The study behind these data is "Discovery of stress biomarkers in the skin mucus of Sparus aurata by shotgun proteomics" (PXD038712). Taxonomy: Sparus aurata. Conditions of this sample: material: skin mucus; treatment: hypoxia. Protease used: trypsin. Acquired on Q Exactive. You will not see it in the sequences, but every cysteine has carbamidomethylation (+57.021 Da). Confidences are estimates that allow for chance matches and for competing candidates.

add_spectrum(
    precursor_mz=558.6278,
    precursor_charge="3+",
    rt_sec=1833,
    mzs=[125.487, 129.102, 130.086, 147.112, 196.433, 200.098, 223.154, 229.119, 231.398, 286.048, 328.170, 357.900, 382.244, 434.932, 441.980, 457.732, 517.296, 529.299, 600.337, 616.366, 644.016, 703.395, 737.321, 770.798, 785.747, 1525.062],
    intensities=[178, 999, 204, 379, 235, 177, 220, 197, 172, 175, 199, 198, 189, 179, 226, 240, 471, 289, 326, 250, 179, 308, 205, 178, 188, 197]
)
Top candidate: ASKLEAENQSVEQLK
Match probability: 0.90
Precursor mass error: -1.0 ppm
Share of listed intensity explained: 51%
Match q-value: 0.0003
Species: Sparus aurata
Neutral mass: 1672.862 Da
Annotation: y1-H2O+ (129.102) | y4+ (517.296) | y1+ (147.112) | b6+ (600.337) | y6+ (703.395) | b5+ (529.299) | y5+ (616.366) | y1-NH3+ (130.086) | b4-H2O+ (382.244)